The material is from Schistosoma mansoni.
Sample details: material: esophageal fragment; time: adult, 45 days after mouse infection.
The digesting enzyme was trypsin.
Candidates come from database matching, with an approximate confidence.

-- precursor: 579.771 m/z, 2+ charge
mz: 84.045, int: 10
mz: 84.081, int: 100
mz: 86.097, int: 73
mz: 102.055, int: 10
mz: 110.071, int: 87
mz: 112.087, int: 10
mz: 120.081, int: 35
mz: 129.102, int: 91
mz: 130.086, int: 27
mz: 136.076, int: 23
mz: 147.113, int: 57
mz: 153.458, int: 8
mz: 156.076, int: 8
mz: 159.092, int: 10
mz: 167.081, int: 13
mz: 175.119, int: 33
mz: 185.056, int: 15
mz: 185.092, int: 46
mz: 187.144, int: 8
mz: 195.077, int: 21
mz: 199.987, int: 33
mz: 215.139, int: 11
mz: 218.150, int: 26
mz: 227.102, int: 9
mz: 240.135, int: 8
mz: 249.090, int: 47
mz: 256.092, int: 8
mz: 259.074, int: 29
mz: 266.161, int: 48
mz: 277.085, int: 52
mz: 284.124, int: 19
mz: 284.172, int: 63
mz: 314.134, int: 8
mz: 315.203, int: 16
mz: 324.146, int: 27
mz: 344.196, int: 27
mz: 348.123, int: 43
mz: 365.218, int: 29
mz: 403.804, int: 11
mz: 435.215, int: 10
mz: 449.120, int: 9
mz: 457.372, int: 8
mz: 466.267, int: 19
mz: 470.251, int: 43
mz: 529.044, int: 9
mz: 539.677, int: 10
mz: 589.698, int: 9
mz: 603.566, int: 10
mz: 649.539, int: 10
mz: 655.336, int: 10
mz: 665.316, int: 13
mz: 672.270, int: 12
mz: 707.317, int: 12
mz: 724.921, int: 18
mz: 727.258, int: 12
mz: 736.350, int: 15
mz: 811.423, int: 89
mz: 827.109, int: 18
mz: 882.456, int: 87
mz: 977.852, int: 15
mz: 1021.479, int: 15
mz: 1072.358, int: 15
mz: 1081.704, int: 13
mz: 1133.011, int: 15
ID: M(ox)EAGGNIWHK
Confidence: near certain
Other possibilities: -
Modified residues: oxidation on M1
Chemical formula: C50H75N15O15S
Bond coverage: 5 of 9
Order not shown by the fragments: M1-E2, G4-I7
Fragment annotation:
mz: 84.045, int: 10 (imm. E-H2O)
mz: 84.081, int: 100 (imm. K-NH3)
mz: 86.097, int: 73 (imm. L/I)
mz: 102.055, int: 10 (imm. E)
mz: 110.071, int: 87 (imm. H)
mz: 112.087, int: 10 (none)
mz: 120.081, int: 35 (none)
mz: 129.102, int: 91 (y1-H2O)
mz: 130.086, int: 27 (y1-NH3)
mz: 136.076, int: 23 (none)
mz: 147.113, int: 57 (y1)
mz: 153.458, int: 8 (none)
mz: 156.076, int: 8 (none)
mz: 159.092, int: 10 (imm. W)
mz: 167.081, int: 13 (none)
mz: 175.119, int: 33 (none)
mz: 185.056, int: 15 (none)
mz: 185.092, int: 46 (none)
mz: 187.144, int: 8 (none)
mz: 195.077, int: 21 (none)
mz: 199.987, int: 33 (none)
mz: 215.139, int: 11 (none)
mz: 218.150, int: 26 (none)
mz: 227.102, int: 9 (none)
mz: 240.135, int: 8 (none)
mz: 249.090, int: 47 (a2)
mz: 256.092, int: 8 (none)
mz: 259.074, int: 29 (b2-H2O)
mz: 266.161, int: 48 (y2-H2O)
mz: 277.085, int: 52 (b2)
mz: 284.124, int: 19 (b3-CH4SO)
mz: 284.172, int: 63 (y2)
mz: 314.134, int: 8 (none)
mz: 315.203, int: 16 (none)
mz: 324.146, int: 27 (int WH)
mz: 344.196, int: 27 (none)
mz: 348.123, int: 43 (b3)
mz: 365.218, int: 29 (none)
mz: 403.804, int: 11 (none)
mz: 435.215, int: 10 (none)
mz: 449.120, int: 9 (none)
mz: 457.372, int: 8 (none)
mz: 466.267, int: 19 (none)
mz: 470.251, int: 43 (y3)
mz: 529.044, int: 9 (none)
mz: 539.677, int: 10 (none)
mz: 589.698, int: 9 (none)
mz: 603.566, int: 10 (none)
mz: 649.539, int: 10 (none)
mz: 655.336, int: 10 (none)
mz: 665.316, int: 13 (none)
mz: 672.270, int: 12 (b7-NH3)
mz: 707.317, int: 12 (none)
mz: 724.921, int: 18 (none)
mz: 727.258, int: 12 (none)
mz: 736.350, int: 15 (none)
mz: 811.423, int: 89 (y7)
mz: 827.109, int: 18 (none)
mz: 882.456, int: 87 (y8)
mz: 977.852, int: 15 (none)
mz: 1021.479, int: 15 (none)
mz: 1072.358, int: 15 (none)
mz: 1081.704, int: 13 (none)
mz: 1133.011, int: 15 (none)